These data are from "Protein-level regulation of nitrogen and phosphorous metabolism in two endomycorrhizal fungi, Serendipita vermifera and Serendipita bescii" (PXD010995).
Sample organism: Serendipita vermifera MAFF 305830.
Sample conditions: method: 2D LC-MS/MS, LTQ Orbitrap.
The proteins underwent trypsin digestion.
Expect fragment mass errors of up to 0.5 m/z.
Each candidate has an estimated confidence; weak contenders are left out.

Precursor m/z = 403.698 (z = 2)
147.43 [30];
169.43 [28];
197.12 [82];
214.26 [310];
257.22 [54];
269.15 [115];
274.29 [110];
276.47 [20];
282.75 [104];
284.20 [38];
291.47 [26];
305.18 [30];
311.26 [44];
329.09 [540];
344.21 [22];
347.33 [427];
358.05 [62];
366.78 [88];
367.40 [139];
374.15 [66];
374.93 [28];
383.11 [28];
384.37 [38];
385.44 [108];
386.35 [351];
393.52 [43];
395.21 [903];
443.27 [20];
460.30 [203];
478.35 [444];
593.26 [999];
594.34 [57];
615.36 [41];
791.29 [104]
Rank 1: VNDMATR - confident
Cleavages seen: 3 of 6
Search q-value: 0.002
Source protein: beta-glucosidase (M408DRAFT_18815, A0A0C3BQT7)
Location: 317-323
Neutral mass: 805.381 Da
Stretches of unproven order: V1-N2, A5-R7
Labelled peaks: 197.12 = b2-NH3, 214.26 = b2, 311.26 = b3-H2O, 329.09 = b3, 347.33 = y3, 443.27 = b4-NH3, 460.30 = b4, 478.35 = y4, 593.26 = y5, 594.34 = y5 iso1, 615.36 = b6-NH3